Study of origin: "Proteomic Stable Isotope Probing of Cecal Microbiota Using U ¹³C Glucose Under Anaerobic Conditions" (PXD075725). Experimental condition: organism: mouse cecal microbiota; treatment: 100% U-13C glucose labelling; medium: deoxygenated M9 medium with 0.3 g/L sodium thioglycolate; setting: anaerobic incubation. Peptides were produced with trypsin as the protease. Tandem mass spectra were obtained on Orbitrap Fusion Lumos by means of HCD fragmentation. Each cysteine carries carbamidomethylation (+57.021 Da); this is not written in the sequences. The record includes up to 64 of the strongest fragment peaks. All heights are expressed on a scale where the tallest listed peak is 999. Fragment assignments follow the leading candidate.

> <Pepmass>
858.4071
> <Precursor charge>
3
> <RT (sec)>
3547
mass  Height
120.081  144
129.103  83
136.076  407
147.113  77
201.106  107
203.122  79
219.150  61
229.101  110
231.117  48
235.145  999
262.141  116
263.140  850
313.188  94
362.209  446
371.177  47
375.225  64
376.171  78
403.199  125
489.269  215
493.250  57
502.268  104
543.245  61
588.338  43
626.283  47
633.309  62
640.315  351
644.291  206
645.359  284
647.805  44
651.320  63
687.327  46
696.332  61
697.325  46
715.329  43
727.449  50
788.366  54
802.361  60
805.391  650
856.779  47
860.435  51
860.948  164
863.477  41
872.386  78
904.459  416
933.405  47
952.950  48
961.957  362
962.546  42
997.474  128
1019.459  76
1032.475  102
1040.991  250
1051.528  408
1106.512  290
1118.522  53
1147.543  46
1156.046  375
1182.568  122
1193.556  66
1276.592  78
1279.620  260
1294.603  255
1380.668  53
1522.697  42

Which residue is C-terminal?
Lysine (K)

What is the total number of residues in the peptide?
A total of 23 residues.

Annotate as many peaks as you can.
147.11,y1
262.14,y2
375.23,y3
489.27,y4
588.34,y5
645.36,y6
805.39,y7
403.20,y7(2+)
904.46,y8
1051.53,y9
1182.57,y10
1279.62,y11
640.32,y11(2+)
1380.67,y12
961.96,y17(2+)
997.47,y18(2+)
1040.99,y19(2+)
1106.51,y20(2+)
1156.05,y21(2+)
263.14,b2
362.21,b3
493.25,b4
651.32,b6
1193.56,b11
1294.60,b12
647.81,b12(2+)
696.33,b13(2+)
1522.70,b14
129.10,y1-H2O
788.37,y7-NH3
952.95,y17-H2O(2+)
1032.48,y19-NH3(2+)
633.31,b6-H2O
1276.59,b12-H2O
687.33,b13-H2O(2+)
1147.54,b21-H2O(2+)
235.15,a2
201.11,internal PM-CO
203.12,internal VM-CO
229.10,internal PM
231.12,internal VM
313.19,internal PSK
376.17,internal PMF
543.25,internal PSKDD
644.29,internal PSKDDT
120.08,imm. F
136.08,imm. Y

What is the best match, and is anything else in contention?
YVVMSAPSKDDTPMFVCGVNLDK
Posterior probability: 0.99